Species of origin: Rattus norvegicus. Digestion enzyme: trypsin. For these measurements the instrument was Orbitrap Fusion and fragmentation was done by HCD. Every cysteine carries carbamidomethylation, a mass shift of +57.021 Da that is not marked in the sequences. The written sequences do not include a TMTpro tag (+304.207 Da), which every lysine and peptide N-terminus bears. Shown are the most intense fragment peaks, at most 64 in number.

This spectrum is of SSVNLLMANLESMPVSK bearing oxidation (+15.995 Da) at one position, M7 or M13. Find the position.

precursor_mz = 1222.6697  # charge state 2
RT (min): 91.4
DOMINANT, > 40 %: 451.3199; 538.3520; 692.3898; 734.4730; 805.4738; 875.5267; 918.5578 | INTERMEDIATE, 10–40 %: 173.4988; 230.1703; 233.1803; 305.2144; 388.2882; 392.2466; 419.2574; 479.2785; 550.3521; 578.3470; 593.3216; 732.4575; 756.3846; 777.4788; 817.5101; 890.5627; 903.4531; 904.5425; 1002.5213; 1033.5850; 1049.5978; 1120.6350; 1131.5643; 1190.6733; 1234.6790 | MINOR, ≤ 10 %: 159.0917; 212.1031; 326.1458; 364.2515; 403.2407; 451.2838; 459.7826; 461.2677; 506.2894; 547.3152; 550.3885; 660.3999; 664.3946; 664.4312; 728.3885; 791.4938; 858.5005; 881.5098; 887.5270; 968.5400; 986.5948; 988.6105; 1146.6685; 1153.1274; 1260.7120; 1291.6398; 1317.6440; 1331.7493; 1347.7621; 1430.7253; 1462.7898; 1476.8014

Localization to M13 is in line with b7 at 1049.5978, b8 at 1120.6350 and b9 at 1234.6790; localization to M7 is not. The modification lies on M13, hence SSVNLLMANLESM[Oxidation]PVSK.

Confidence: firm, 99%
Interpreted peaks: {"305.2144": "tag ion", "364.2515": "a1", "392.2466": "b1", "451.2838": "a2", "451.3199": "y1", "461.2677": "b2-H2O", "479.2785": "b2", "538.3520": "y2", "550.3521": "a3", "578.3470": "b3", "664.3946": "a4", "692.3898": "b4", "734.4730": "y4", "777.4788": "a5", "805.4738": "b5", "817.5101": "y5-CH4SO", "881.5098": "y5", "890.5627": "a6", "904.5425": "y6-CH4SO", "918.5578": "b6", "968.5400": "y6", "1033.5850": "y7-CH4SO", "1049.5978": "b7", "1120.6350": "b8", "1146.6685": "y8-CH4SO", "1190.6733": "prec-CH4SO²⁺", "1234.6790": "b9", "1260.7120": "y9-CH4SO", "1331.7493": "y10-CH4SO", "1347.7621": "b10", "1462.7898": "y11-CH4SO", "1476.8014": "b11"}